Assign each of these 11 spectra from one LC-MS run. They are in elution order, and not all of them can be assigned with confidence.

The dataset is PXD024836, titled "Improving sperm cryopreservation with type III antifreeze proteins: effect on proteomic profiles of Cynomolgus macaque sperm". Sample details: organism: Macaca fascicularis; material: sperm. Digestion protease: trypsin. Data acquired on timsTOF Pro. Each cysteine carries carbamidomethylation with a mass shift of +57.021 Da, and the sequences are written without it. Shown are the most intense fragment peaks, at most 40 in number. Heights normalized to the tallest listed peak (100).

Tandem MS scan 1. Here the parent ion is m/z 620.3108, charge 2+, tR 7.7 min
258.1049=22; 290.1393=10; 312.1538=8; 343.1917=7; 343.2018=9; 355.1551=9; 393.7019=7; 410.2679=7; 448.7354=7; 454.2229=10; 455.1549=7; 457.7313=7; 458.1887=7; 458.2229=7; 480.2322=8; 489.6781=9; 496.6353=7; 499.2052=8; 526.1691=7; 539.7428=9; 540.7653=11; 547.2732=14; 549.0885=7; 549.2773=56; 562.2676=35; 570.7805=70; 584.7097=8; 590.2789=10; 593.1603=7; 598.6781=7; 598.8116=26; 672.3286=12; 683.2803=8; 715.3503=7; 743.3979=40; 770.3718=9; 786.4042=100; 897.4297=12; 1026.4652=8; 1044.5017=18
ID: VPEQPVK(carb)EDR, probability 35%
Fragment annotation: 258.1049 = EQ internal; 290.1393 = y2; 355.1551 = PEQ internal; 393.7019 = y6^2; 454.2229 = b4; 457.7313 = y7^2; 562.2676 = y9-NH3^2; 570.7805 = y9^2; 590.2789 = y4; 672.3286 = y5-NH3; 786.4042 = y6; 897.4297 = y7-NH3; 1026.4652 = y8-NH3

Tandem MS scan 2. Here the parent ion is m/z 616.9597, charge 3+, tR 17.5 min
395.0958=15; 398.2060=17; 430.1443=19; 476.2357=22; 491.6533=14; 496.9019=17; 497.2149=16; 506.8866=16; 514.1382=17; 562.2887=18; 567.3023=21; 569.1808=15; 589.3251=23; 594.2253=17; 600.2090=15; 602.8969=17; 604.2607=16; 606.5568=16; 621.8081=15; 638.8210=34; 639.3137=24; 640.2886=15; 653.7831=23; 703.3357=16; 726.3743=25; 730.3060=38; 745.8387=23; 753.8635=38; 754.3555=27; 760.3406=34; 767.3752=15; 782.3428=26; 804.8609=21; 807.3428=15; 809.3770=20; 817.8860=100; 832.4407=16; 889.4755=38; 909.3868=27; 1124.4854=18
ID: DVGATEGHDLQHISNQK, probability 90%
Fragment annotation: 476.2357 = y4; 589.3251 = y5; 638.8210 = y11^2; 703.3357 = y12^2; 726.3743 = y6; 753.8635 = y13^2; 809.3770 = y15-NH3^2; 817.8860 = y15^2

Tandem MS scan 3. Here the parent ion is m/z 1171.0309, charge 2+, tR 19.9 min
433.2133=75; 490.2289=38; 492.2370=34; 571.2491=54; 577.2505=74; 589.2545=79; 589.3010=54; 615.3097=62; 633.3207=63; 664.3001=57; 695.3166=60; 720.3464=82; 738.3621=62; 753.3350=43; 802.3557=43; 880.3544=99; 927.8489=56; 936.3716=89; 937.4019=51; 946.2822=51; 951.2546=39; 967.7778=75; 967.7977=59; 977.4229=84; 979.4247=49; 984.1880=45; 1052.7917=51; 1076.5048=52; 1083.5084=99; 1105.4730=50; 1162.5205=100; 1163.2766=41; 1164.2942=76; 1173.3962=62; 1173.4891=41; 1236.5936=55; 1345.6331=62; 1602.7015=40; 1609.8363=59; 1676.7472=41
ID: SLSYLSSPQQGSQPSESSGGNSR isolated at M+1, probability 90%
Fragment annotation: 433.2133 = y4; 490.2289 = y5; 633.3207 = b6-H2O; 664.3001 = y7; 720.3464 = b7-H2O; 738.3621 = b7; 753.3350 = y15^2; 880.3544 = y9; 977.4229 = y10; 1105.4730 = y11; 1345.6331 = b13-H2O; 1602.7015 = y16; 1676.7472 = b16

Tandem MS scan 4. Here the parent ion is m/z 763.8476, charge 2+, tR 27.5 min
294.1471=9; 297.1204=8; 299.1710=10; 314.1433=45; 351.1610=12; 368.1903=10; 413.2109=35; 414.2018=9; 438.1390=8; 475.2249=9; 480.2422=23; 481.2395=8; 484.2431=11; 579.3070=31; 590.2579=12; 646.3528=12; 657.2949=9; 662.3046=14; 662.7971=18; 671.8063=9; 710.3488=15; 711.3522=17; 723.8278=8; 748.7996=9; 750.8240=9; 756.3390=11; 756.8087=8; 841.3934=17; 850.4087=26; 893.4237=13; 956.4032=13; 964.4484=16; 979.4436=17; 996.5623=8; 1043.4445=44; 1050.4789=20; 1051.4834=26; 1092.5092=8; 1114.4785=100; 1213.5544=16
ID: ANQVASDMMVSVM(ox)K, probability 99%
Fragment annotation: 294.1471 = y2; 297.1204 = b3-NH3; 314.1433 = b3; 413.2109 = b4; 480.2422 = y4; 484.2431 = b5; 579.3070 = y5; 646.3528 = y6-CH4SO; 662.3046 = y12-H2O^2; 662.7971 = y12-NH3^2; 710.3488 = y6; 841.3934 = y7; 956.4032 = y8; 979.4436 = y9-CH4SO; 1043.4445 = y9; 1050.4789 = y10-CH4SO; 1051.4834 = y10-CH4SO isotope; 1114.4785 = y10; 1213.5544 = y11

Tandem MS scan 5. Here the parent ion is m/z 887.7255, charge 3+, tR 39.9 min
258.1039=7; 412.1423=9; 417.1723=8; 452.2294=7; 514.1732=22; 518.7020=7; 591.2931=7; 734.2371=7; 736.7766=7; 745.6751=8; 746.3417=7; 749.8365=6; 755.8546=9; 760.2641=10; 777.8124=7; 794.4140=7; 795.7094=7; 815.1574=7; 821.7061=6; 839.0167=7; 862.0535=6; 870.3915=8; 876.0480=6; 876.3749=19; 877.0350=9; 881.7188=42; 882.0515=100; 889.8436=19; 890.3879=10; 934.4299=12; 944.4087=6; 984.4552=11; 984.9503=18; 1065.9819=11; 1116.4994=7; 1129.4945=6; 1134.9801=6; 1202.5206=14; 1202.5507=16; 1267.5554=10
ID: QEGDTYTCVVMHEALHNHYTQK, probability 60%
Fragment annotation: 258.1039 = b2; 412.1423 = b4-H2O; 514.1732 = b5-NH3; 746.3417 = y12-NH3^2; 881.7188 = precursor-H2O^3; 882.0515 = precursor-NH3^3; 984.4552 = y16^2; 984.9503 = y16^2 isotope; 1065.9819 = y17^2; 1116.4994 = y18^2; 1134.9801 = b19-NH3^2; 1202.5507 = y20^2

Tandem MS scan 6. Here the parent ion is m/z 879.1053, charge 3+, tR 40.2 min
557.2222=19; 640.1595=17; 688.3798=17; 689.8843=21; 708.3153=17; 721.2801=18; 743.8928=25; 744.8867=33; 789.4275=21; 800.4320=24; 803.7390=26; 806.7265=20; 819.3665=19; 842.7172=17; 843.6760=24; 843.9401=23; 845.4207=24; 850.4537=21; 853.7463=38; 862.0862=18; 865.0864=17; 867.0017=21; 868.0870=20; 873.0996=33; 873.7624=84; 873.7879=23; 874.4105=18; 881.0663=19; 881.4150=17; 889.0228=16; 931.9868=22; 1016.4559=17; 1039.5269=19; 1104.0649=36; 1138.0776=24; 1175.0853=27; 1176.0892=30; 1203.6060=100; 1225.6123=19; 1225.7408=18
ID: not identified

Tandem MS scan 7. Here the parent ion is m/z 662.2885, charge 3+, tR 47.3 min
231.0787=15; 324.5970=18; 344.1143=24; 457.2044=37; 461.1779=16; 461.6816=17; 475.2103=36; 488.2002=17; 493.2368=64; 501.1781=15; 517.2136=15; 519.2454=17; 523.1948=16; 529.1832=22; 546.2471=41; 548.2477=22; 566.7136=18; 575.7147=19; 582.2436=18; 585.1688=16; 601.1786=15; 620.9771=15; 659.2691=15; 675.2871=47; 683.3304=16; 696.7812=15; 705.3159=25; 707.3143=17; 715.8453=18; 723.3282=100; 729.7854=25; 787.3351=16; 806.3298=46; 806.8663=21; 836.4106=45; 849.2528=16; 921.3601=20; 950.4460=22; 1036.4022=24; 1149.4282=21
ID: FTYVT(-h2o)ELNNDMEMMHK, probability 50% or FTYVTE(-h2o)LNNDMEMMHK, probability 25% or FT(-h2o)YVTELNNDMEMMHK, probability 10%
Fragment annotation (first sequence): 344.1143 = NND internal; 461.1779 = y7^2; 461.6816 = y7^2 isotope; 475.2103 = YVT(-h2o)E internal; 493.2368 = b4-H2O; 529.1832 = EMMH internal; 546.2471 = y4; 566.7136 = y9-NH3^2; 675.2871 = y5; 705.3159 = b6-H2O; 723.3282 = b6; 787.3351 = y13^2; 806.3298 = y6; 836.4106 = b7; 921.3601 = y7; 950.4460 = b8; 1149.4282 = y9

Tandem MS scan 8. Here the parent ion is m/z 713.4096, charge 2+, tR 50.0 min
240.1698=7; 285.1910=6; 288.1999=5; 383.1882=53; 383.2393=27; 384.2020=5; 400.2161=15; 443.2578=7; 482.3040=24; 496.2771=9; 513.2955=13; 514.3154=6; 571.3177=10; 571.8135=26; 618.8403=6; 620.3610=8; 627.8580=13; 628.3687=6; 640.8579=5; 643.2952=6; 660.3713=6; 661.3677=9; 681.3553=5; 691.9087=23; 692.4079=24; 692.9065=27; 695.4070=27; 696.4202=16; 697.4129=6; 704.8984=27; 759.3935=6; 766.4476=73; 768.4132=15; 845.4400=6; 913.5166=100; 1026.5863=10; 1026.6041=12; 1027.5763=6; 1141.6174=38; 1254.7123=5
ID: K(carb)LDLFANVVHVK, probability 85% or (carb)-KLDLFANVVHVK, probability 5%
Fragment annotation (first sequence): 285.1910 = b2; 383.1882 = b3-NH3; 383.2393 = y3; 400.2161 = b3; 482.3040 = y4; 496.2771 = b4-NH3; 513.2955 = b4; 571.3177 = y10^2; 627.8580 = y11^2; 660.3713 = b5; 695.4070 = y6; 704.8984 = precursor-NH3^2; 766.4476 = y7; 845.4400 = b7; 913.5166 = y8; 1026.6041 = y9; 1141.6174 = y10; 1254.7123 = y11

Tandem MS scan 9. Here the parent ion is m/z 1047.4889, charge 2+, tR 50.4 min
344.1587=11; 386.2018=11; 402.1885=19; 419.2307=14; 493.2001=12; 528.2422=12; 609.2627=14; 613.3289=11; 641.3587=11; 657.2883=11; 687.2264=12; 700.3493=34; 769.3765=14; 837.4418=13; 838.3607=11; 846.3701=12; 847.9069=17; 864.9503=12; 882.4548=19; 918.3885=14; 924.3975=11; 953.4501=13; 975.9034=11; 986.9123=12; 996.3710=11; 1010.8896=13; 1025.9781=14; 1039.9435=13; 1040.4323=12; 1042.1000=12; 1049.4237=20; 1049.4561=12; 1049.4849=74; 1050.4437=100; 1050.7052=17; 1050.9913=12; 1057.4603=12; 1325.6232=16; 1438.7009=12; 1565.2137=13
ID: STGPGQQLIYSFN(deam)GSHFPR, probability 85%
Fragment annotation: 419.2307 = y3; 528.2422 = b6; 700.3493 = y6; 769.3765 = b8; 847.9069 = y14^2; 882.4548 = b9; 953.4501 = y17^2; 1049.4849 = y9; 1325.6232 = y11; 1438.7009 = y12

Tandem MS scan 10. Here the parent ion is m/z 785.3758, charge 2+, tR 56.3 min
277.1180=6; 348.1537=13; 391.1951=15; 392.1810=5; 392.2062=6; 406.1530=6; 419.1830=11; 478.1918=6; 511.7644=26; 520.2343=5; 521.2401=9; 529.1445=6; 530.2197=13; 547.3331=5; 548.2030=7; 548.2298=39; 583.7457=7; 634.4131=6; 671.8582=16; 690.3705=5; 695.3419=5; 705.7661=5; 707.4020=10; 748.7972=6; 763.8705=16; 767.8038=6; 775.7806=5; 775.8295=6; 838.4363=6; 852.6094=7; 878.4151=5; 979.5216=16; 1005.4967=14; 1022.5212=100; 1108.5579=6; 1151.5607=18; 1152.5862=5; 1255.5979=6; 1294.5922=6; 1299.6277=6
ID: EAAFEPSMEK(carb)IFK, probability 35%
Fragment annotation: 348.1537 = AFE internal; 391.1951 = a4; 419.1830 = b4; 511.7644 = y8^2; 520.2343 = a5; 530.2197 = b5-H2O; 548.2298 = b5; 690.3705 = y5-NH3; 707.4020 = y5; 838.4363 = y6; 1005.4967 = y8-NH3; 1022.5212 = y8; 1151.5607 = y9

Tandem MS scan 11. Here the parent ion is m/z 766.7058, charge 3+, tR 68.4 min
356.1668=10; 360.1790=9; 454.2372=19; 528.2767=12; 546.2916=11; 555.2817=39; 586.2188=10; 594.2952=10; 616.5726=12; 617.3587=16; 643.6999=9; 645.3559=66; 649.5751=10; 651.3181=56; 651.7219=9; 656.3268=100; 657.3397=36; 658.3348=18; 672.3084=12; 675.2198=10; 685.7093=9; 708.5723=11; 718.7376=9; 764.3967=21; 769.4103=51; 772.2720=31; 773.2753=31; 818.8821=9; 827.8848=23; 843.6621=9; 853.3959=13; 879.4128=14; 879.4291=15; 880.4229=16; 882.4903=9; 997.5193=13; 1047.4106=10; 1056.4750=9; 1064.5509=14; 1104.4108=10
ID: APITYVPPEDSMDLLTTVQAH, probability 90%
Fragment annotation: 454.2372 = y4; 528.2767 = b5-H2O; 546.2916 = b5; 555.2817 = y5; 617.3587 = a6; 645.3559 = b6; 656.3268 = y6; 675.2198 = PEDSMD internal; 769.4103 = y7; 818.8821 = y15-NH3^2; 882.4903 = y8; 997.5193 = y9